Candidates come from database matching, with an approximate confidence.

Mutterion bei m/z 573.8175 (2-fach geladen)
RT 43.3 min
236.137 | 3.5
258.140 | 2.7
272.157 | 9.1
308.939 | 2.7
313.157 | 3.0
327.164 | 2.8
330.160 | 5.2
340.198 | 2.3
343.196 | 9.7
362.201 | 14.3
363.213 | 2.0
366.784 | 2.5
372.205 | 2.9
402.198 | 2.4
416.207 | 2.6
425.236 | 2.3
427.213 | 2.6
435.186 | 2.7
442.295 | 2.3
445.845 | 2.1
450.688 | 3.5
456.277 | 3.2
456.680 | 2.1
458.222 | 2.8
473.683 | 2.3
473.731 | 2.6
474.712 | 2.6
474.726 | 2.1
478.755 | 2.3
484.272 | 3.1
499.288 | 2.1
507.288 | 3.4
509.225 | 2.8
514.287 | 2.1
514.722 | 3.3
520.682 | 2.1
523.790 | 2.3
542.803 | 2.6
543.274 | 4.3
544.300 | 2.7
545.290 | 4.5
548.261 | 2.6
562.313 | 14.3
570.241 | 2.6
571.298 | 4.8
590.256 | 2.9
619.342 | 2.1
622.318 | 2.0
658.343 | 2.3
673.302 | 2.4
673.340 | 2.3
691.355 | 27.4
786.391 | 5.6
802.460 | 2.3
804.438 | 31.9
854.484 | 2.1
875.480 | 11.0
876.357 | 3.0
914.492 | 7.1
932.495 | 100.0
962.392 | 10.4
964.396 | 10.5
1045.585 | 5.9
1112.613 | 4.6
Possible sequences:
- TLGALESLSQK 0.99
Elemental formula: C49H87N13O18; Error: -7.6 ppm; Share of listed intensity explained: 64%; Backbone bonds with an ion: 7 of 10; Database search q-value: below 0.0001; From protein: Matrilin-4 (MATN4, A0AAA9SCN4); Location: 593-603; Taxon: Bos taurus; Precursor neutral mass: 1145.620 Da; Stretches of unproven order: S7-L8, S9-K11
Assigned peaks:
- 258.14: y2-NH3
- 272.16: b3
- 330.16: int LES
- 343.20: b4
- 362.20: y3
- 416.21: int SLSQ
- 456.28: b5
- 514.29: y10-H2O++
- 544.30: y5-H2O
- 545.29: y5-NH3
- 562.31: y5
- 673.34: y6-H2O
- 691.36: y6
- 804.44: y7
- 875.48: y8
- 914.49: y9-H2O
- 932.50: y9
- 1045.59: y10

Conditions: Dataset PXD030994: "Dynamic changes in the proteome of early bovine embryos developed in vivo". The sample is from Bos taurus. Sample details: strain: Holstein (donor dams); material: pooled embryos; setting: developed in vivo; time: blastocyst. The proteins underwent trypsin digestion. MS used: timsTOF Pro.